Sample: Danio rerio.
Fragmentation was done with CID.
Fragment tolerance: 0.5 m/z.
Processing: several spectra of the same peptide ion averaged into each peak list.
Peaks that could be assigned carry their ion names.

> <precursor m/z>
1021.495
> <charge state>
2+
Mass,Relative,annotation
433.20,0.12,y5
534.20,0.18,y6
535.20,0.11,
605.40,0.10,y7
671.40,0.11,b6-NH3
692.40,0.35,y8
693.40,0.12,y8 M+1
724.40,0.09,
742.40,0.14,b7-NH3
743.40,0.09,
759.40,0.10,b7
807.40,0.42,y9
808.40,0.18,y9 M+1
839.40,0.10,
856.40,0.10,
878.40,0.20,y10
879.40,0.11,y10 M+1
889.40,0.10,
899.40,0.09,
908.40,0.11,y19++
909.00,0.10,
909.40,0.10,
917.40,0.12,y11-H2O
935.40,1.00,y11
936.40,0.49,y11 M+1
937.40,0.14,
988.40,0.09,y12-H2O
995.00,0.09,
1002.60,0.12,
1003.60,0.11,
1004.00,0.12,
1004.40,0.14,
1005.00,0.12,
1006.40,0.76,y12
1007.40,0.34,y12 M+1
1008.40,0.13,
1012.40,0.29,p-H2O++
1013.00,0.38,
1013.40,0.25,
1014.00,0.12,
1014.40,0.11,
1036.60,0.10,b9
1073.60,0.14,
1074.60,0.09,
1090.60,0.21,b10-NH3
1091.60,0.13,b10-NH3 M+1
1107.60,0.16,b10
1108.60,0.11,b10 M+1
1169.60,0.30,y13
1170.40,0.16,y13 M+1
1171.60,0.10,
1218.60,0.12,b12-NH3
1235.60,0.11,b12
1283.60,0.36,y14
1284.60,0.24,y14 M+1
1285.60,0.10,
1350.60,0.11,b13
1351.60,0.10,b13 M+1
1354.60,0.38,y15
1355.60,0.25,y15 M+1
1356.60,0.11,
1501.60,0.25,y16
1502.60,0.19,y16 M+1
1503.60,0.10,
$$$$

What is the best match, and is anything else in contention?
LLSNLFANYAGADSATGDGGK - confident, 99%

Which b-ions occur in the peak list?
b7, b9, b10, b12 and b13.